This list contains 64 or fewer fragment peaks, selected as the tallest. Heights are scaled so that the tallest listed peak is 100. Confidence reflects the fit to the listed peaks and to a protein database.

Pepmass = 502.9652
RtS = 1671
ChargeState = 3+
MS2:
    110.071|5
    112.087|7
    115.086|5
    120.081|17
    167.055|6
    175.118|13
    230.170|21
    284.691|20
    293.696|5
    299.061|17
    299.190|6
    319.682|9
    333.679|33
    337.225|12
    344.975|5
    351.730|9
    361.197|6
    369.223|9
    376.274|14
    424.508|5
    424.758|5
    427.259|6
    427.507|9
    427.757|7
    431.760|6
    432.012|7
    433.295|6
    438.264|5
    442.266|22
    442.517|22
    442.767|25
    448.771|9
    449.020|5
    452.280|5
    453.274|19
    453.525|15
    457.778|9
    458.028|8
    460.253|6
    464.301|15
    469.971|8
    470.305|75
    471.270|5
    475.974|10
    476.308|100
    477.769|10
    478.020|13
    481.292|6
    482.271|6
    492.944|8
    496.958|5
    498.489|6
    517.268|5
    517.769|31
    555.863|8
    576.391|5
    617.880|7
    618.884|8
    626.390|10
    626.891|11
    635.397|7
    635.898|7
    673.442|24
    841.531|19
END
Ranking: {"[TMT6plex]-S[Phospho]IRPAPSIK[TMT6plex]": "99%"}
Formula: C59[13C]8H118N15[15N]2O19P
Theoretical neutral mass: 1505.8737 Da
Error: +0.1 ppm
Share of listed intensity explained: 29%
Backbone bonds with an ion: 5 of 8
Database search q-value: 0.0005
Protein match: Capping protein, Arp2/3 and myosin-I linker protein 2 isoform X1 (carmil2, A0AC58HU45)
Protein's organism: Danio rerio
Measured neutral mass: 1505.874 Da
Peak assignments: immonium R-NH3 112.087 | intact tag 230.170 | b3-H3PO4^2 284.691 | b3^2 333.679 | y4^2 337.225 | y1 376.274 | parent-H3PO4^3 470.305 | parent-H2O^3 496.958 | y8^2 555.863 | y3 576.391 | y4 673.442 | y6 841.531

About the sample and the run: The material is from Danio rerio. Conditions of this sample: material: liver; extract: IMAC phosphopeptide enrichment; tmt mix: wild type and elovl6 knockout livers. The digest was prepared with trypsin. For these measurements the instrument was Q Exactive Plus and fragmentation was done by HCD.